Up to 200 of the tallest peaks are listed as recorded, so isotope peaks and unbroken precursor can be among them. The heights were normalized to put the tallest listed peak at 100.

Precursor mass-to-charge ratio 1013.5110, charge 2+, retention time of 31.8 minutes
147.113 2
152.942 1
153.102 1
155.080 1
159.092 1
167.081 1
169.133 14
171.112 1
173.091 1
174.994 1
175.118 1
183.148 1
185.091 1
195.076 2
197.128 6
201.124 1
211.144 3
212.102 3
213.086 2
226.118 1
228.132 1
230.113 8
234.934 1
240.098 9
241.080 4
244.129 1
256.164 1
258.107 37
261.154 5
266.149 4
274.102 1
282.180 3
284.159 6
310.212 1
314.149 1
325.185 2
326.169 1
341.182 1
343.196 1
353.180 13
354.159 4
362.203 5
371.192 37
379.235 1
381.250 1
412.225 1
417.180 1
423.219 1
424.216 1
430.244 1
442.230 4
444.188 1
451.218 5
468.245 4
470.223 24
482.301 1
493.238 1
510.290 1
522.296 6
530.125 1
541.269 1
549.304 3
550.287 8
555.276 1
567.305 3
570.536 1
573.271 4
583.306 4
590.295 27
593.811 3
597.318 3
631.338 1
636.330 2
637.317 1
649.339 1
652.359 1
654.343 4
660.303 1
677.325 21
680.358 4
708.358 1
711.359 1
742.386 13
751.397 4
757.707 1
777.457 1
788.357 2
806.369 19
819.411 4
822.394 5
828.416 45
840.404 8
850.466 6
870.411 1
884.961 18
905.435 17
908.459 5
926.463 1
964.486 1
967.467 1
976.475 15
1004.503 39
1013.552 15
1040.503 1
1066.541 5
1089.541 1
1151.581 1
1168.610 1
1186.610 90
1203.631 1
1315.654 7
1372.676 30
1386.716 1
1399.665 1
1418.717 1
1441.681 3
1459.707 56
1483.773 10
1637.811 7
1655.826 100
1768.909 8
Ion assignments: 147.113 y1, 261.154 y2, 362.203 y3, 493.238 y4, 590.295 y5, 677.325 y6, 806.369 y7, 905.435 y8, 976.475 y9, 1186.610 y11, 593.811 y11²⁺, 1315.654 y12, 1372.676 y13, 1459.707 y14, 1655.826 y16, 828.416 y16²⁺, 1768.909 y17, 884.961 y17²⁺, 258.107 b2, 371.192 b3, 468.245 b4, 654.343 b6, 711.359 b7, 840.404 b8, 244.129 y2-NH3, 573.271 y5-NH3, 660.303 y6-NH3, 788.357 y7-H2O, 1168.610 y11-H2O, 1637.811 y16-H2O, 819.411 y16-H2O²⁺, 240.098 b2-H2O, 241.080 b2-NH3, 353.180 b3-H2O, 451.218 b4-NH3, 549.304 b5-H2O, 550.287 b5-NH3, 636.330 b6-H2O, 637.317 b6-NH3, 822.394 b8-H2O, 1203.631 b12-NH3, 1418.717 b14-H2O, 230.113 a2, 343.196 a3, 1004.503 prec-H2O²⁺, 167.081 int SP-H2O, 169.133 int PV-CO, 171.112 int AV, 183.148 int LP-CO, 185.091 int SP, 197.128 int PV, 211.144 int LP, 266.149 int PVS-H2O, 274.102 int SGE, 282.180 int PLA, 284.159 int PVS, 310.212 int LPV, 341.182 int PVSG, 381.250 int PLAV, 417.180 int SPMT, 444.188 int PMTN, 470.223 int PVSGE, 510.290 int PLAVE
Sequences that fit: {"QELPVSGEPLAVESPMTNK": "very strong"}
Matched intensity: 85%; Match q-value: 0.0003; Neutral mass: 2025.007 Da; Order not shown by the fragments: Q1-E2, P9-L10

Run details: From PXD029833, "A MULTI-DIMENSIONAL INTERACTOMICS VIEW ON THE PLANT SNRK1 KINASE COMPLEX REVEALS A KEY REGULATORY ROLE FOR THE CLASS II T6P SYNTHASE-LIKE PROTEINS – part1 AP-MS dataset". Sampled organism(s): Arabidopsis thaliana. The protease here was trypsin.